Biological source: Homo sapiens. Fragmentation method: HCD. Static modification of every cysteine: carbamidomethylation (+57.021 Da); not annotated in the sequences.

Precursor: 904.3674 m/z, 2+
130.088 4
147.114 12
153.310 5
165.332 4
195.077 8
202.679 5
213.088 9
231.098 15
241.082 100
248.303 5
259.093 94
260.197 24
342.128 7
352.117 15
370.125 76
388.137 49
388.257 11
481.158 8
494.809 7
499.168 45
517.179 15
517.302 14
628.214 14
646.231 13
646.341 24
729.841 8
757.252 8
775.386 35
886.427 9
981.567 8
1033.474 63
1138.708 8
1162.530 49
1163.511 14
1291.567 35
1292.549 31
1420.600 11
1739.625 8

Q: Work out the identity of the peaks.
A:
147.114 → y1
260.197 → y2
388.257 → y3
517.302 → y4
646.341 → y5
775.386 → y6
1033.474 → y8
1162.530 → y9
1291.567 → y10
1420.600 → y11
259.093 → b2
388.137 → b3
517.179 → b4
646.231 → b5
130.088 → y1-NH3
886.427 → y7-H2O
241.082 → b2-H2O
370.125 → b3-H2O
499.168 → b4-H2O
628.214 → b5-H2O
757.252 → b6-H2O
231.098 → a2

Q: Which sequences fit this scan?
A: EEEEEEEEEEEQIK
Estimated confidence: 0.99
Lower-ranked matches: none found

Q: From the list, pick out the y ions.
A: y1, y2, y3, y4, y5, y6, y8, y9, y10 and y11.